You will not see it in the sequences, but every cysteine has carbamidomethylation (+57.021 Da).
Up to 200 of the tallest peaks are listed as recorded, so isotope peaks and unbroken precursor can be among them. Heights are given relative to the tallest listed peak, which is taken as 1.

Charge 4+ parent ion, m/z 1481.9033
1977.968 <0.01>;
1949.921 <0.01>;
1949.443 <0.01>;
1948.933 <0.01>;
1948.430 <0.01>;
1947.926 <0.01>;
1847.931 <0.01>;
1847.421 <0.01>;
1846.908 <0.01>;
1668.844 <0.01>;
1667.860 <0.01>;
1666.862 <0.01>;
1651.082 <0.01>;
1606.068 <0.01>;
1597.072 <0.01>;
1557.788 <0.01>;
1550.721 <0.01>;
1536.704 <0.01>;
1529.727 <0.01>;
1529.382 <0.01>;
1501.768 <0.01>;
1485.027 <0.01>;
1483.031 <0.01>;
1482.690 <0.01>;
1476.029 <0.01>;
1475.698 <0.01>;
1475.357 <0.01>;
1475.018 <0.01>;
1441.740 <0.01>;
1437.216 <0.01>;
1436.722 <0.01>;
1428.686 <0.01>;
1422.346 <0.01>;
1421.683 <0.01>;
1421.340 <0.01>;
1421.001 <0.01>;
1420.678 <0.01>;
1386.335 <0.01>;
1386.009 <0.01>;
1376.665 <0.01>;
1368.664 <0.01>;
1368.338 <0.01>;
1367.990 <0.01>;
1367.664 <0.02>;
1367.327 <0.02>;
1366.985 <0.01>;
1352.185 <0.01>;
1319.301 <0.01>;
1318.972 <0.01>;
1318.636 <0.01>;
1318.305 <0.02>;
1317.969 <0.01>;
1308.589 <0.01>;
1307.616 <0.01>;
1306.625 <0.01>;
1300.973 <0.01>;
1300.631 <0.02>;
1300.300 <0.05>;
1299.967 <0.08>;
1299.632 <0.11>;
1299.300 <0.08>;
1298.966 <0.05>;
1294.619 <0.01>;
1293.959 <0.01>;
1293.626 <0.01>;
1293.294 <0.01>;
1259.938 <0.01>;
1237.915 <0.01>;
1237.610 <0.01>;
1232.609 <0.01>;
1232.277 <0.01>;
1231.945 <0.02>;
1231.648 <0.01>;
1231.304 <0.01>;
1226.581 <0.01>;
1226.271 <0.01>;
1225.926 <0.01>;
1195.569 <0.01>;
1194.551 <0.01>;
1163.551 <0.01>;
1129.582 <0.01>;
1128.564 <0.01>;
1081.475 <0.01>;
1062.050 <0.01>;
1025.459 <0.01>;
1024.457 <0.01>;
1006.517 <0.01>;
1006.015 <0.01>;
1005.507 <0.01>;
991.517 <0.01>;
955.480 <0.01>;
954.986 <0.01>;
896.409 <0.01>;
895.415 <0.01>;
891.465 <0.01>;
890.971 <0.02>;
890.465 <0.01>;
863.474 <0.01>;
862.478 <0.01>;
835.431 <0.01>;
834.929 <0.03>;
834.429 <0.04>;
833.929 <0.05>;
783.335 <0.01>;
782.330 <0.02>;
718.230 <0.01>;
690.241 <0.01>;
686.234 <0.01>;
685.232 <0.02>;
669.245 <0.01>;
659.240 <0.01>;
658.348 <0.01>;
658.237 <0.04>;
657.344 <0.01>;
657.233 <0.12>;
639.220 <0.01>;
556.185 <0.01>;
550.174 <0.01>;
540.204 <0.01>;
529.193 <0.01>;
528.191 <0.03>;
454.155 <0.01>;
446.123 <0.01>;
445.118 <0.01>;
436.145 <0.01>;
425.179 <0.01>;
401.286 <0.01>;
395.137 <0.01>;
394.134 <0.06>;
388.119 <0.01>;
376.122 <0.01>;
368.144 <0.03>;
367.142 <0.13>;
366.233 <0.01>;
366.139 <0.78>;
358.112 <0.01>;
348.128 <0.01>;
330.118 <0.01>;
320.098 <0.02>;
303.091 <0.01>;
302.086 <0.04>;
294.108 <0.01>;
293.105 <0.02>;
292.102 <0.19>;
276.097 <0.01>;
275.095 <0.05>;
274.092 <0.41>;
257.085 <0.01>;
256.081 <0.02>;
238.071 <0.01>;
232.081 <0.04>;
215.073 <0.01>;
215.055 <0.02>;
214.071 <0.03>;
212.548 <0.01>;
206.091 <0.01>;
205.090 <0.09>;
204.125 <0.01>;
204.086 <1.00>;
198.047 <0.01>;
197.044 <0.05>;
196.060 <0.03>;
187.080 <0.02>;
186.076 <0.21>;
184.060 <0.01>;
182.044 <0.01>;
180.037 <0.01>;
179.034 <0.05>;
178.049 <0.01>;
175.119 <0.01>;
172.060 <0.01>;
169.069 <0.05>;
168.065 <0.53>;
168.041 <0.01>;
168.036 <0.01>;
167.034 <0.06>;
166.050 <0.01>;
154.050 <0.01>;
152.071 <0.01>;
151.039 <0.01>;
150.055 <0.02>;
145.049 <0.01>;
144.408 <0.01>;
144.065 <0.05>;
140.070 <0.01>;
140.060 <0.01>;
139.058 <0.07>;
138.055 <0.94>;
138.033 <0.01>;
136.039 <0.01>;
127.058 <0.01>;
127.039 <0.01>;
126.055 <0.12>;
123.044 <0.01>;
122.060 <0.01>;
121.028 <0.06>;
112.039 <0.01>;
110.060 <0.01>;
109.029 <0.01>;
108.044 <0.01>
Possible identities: no confident match
Observed mass: 5923.584 Da

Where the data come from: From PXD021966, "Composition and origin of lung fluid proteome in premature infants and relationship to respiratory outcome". The sample derives from Homo sapiens. Recorded for this sample: material: blood plasma; clinical group: intubated premature infant with lung injury. The digestion used trypsin. Data were collected with HCD fragmentation on Q Exactive.